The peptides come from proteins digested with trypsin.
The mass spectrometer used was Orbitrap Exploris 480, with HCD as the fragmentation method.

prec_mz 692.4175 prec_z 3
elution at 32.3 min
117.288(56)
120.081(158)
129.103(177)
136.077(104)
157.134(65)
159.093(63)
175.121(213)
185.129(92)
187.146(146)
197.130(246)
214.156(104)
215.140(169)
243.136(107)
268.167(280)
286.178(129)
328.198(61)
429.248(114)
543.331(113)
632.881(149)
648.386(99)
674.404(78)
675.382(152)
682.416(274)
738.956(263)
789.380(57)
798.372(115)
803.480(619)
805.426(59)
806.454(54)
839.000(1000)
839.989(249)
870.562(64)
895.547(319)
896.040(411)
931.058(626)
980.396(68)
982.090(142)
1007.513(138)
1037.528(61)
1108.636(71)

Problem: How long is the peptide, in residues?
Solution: Length: 19 residues.

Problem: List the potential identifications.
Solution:
* LTALAELVRPQQVLPATVR [99%]

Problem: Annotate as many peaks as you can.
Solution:
| m/z | ion |
|---|---|
| 157.134 | AL-CO internal |
| 175.121 | y1+ |
| 185.129 | AL internal |
| 187.146 | a2+ |
| 197.130 | b2-H2O+ |
| 215.140 | b2+ |
| 243.136 | EL internal |
| 268.167 | b3-H2O+ |
| 286.178 | b3+ |
| 429.248 | y4-NH3+ |
| 543.331 | y5+ |
| 632.881 | y11++ |
| 682.416 | y12++ |
| 738.956 | y13++ |
| 803.480 | y14++ |
| 839.000 | y15++ |
| 895.547 | y16++ |
| 931.058 | y17++ |

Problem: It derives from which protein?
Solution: Ribosome-binding ATPase YchF (ychF, A0A4P6HU58, Solidesulfovibrio carbinolicus), residues 52 to 70.

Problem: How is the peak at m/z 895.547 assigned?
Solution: The peak at m/z 895.547 is the ion y16++, which here means the last 16 residues (LAELVRPQQVLPATVR), charge 2+.

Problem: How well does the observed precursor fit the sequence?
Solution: Since the calculated m/z is 692.4160, the error works out to +2.1 ppm.